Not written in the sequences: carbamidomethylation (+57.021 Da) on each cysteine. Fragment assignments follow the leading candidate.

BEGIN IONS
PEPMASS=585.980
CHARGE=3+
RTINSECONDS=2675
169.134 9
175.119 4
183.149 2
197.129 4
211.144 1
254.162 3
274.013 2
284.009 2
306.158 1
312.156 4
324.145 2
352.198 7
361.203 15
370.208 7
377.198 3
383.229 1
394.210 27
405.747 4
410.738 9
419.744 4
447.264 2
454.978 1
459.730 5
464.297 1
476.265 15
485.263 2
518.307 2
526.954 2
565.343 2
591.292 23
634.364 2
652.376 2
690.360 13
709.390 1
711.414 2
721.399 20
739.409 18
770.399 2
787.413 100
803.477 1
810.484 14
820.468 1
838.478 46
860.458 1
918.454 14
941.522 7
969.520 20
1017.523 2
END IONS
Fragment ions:
y1	175.119
y2	306.158
y3	377.198
y4	476.265
y5	591.292
y6	690.360
y7	787.413
y7++	394.210
y8	918.454
y8++	459.730
y9	1017.523
b2	254.162
b4	464.297
b5	565.343
b6	652.376
b7	739.409
b7++	370.208
b8	838.478
b8++	419.744
b9	969.520
b9++	485.263
b6-H2O	634.364
b7-H2O	721.399
b7-H2O++	361.203
b8-H2O	820.468
b8-H2O++	410.738
a7	711.414
a8	810.484
a9	941.522
int(PV-CO)	169.134
int(PL-CO)	183.149
int(PV)	197.129
int(PL)	211.144
int(PVD)	312.156
Sequences that fit:
1. PRPLTSSVMPVDVAMR (99%)
Chemical formula: C75H130N22O22S2
Matched intensity: 93%
From protein: Protein phosphatase 1 regulatory subunit 3C (PPP1R3C, Q9UQK1)
Residues: 12-27
Protein's organism: Homo sapiens
Residues the ladder does not order: P1-R2, P3-L4

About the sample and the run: The sample material stems from Homo sapiens. Fragmented using HCD.